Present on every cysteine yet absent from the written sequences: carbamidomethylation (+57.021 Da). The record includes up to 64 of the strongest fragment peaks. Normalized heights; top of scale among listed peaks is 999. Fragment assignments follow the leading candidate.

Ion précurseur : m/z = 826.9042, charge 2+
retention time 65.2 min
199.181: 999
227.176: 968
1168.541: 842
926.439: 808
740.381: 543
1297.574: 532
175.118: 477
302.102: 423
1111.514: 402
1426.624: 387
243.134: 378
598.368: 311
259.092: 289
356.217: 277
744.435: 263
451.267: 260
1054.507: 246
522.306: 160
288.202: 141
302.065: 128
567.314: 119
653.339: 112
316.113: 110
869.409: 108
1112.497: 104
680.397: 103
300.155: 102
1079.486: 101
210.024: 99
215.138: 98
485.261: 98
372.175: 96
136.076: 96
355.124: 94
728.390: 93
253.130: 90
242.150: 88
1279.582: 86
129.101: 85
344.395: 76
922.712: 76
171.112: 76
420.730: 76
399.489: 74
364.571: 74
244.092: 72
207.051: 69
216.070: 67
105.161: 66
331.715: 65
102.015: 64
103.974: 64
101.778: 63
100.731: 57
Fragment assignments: 136.076 immonium Y, 175.118 y1, 199.181 a2, 215.138 int LE-CO, 227.176 b2, 243.134 int LE, 244.092 int EGG, 259.092 int EE, 288.202 y2, 316.113 int EEG, 356.217 b3, 372.175 int LEE, 451.267 y3, 485.261 b4, 522.306 y4, 653.339 y5, 740.381 y6, 869.409 y7, 926.439 y8, 1054.507 y9, 1111.514 y10, 1168.541 y11, 1279.582 y12-H2O, 1297.574 y12, 1426.624 y13
Top candidate: ILEEGGQGESMAYIR
Reliability: confident
Calculated mass: 1651.7876 Da
Precursor mass error: +3.8 ppm
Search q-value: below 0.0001

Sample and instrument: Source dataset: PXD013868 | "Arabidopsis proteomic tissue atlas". Species sampled: Arabidopsis thaliana. Recorded for this sample: strain: Columbia-0; genotype: wild type. Peptides were produced with trypsin as the protease. Mass spectrometer Q Exactive HF, fragmentation HCD.